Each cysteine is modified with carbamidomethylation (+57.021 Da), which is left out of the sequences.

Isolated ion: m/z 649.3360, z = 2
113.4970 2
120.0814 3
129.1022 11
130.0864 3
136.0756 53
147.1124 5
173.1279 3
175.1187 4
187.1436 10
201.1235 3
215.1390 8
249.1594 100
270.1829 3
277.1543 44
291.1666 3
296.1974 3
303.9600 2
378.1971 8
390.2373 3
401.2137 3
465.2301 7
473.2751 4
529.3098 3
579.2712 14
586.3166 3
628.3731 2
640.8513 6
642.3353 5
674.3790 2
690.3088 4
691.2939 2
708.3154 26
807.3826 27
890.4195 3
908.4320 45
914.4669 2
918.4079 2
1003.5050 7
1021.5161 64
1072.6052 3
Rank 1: YILTVENSSGSK
Estimated confidence: 0.99
PTMs: none
Elemental formula: C56H92N14O21
Theoretical neutral mass: 1296.6561 Da
Mass error: +1.0 ppm
Matched intensity: 90%
Backbone bonds with an ion: 9 of 11
Protein: Titin (Ttn, A2ASS6)
Residues: 23718-23729
Organism: Mus musculus
Stretches of unproven order: Y1-I2, G10-S11
Ion assignments:
  147.11 y1
  291.17 y3
  378.20 y4
  465.23 y5
  579.27 y6
  708.32 y7
  807.38 y8
  908.43 y9
  1021.52 y10
  277.15 b2
  390.24 b3
  129.10 y1-H2O
  130.09 y1-NH3
  690.31 y7-H2O
  691.29 y7-NH3
  890.42 y9-H2O
  1003.51 y10-H2O
  473.28 b4-H2O
  249.16 a2
  173.13 internal-TV-CO
  187.14 internal-LT-CO
  201.12 internal-TV
  215.14 internal-LT
  136.08 imm. Y

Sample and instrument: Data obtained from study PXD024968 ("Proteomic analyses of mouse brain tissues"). In terms of species, the sample is from Mus musculus. Proteolytic enzyme: trypsin. Spectra were acquired by HCD fragmentation; the instrument was Q Exactive HF.